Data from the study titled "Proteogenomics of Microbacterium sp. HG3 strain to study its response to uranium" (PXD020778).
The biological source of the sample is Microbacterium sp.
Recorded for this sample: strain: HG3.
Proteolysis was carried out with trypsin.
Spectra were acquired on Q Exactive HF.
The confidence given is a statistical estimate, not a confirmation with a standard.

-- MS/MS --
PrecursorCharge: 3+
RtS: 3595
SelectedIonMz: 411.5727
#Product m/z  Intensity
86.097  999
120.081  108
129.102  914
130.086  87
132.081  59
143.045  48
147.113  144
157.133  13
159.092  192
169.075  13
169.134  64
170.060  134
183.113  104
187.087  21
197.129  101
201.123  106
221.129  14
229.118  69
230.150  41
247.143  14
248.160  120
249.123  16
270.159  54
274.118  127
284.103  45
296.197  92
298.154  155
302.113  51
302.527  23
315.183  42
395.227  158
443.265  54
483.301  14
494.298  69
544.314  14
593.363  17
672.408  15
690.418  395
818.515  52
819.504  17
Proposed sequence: LDWKPVVFTK
Confidence: 99%
Mods: none; Formula: C61H93N13O14; Share of listed intensity explained: 85%; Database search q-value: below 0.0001; Precursor neutral mass: 1231.696 Da; Order not fixed by the main ion series: L1-D2
Assigned peaks: 147.113 y1+, 248.160 y2+, 395.227 y3+, 494.298 y4+, 593.363 y5+, 690.418 y6+, 818.515 y7+, 229.118 b2+, 129.102 y1-H2O+, 130.086 y1-NH3+, 230.150 y2-H2O+, 672.408 y6-H2O+, 201.123 a2+, 169.134 internal PV-CO, 197.129 internal PV, 221.129 internal FT-CO, 247.143 internal VF, 249.123 internal FT, 274.118 internal DW-CO, 296.197 internal PVV, 302.113 internal DW, 315.183 internal WK, 443.265 internal PVVF, 544.314 internal PVVFT, 86.097 immonium L/I, 120.081 immonium F, 159.092 immonium W